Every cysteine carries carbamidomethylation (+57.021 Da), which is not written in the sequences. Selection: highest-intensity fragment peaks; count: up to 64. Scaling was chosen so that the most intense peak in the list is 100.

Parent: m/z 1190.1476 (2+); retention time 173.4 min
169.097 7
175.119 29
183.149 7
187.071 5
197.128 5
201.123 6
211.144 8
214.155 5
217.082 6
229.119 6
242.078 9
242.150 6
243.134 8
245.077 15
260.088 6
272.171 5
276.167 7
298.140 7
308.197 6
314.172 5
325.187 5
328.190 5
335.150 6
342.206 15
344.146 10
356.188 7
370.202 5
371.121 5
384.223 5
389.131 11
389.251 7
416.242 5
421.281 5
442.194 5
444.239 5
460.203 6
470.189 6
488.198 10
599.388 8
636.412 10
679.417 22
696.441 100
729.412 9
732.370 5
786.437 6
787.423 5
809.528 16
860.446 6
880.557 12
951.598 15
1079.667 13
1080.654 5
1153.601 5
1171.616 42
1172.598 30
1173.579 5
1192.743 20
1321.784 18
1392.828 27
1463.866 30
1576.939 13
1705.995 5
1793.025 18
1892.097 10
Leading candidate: GSDEVVSELAAELQAALPPLLTR (confidence 0.99)
Chemical formula: C104H175N27O36
Source protein: AAA+ ATPase domain-containing protein (CHLRE_14g627576v5, A0A2K3CYE9)
Position in protein: 3895-3917
Protein's organism: Chlamydomonas reinhardtii
Neutral mass: 2378.281 Da
Assigned peaks:
ion	m/z
y(6)	696.441
y(14)	1463.866
y(1)	175.119
y(13)	1392.828
y(6)-NH3	679.417
y(11)	1192.743
y(12)	1321.784
y(17)	1793.025
y(7)	809.528
y(9)	951.598
int. DE	245.077
y(10)	1079.667
y(15)	1576.939
y(8)	880.557
b(4)	389.131
y(18)	1892.097
b(5)	488.198
int. DEV	344.146
b(3)-H2O	242.078
y(5)	599.388
int. EL	243.134
int. LP	211.144
y(3)	389.251
int. LP-CO	183.149
y(2)	276.167
a(5)	460.203
b(3)	260.088
int. LPP	308.197
b(5)-H2O	470.189
int. SE	217.082
int. LQ	242.150
int. EV	229.119
int. EV-CO	201.123
int. LQ-CO	214.155
int. LQAA	384.223
int. LPPL	421.281
y(16)	1705.995
b(4)-H2O	371.121
int. ELA	314.172

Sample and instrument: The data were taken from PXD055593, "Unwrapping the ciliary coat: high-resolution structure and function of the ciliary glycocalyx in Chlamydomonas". Material from Chlamydomonas reinhardtii was analysed. For digestion, trypsin was used. Run on Q Exactive HF, fragmented with HCD.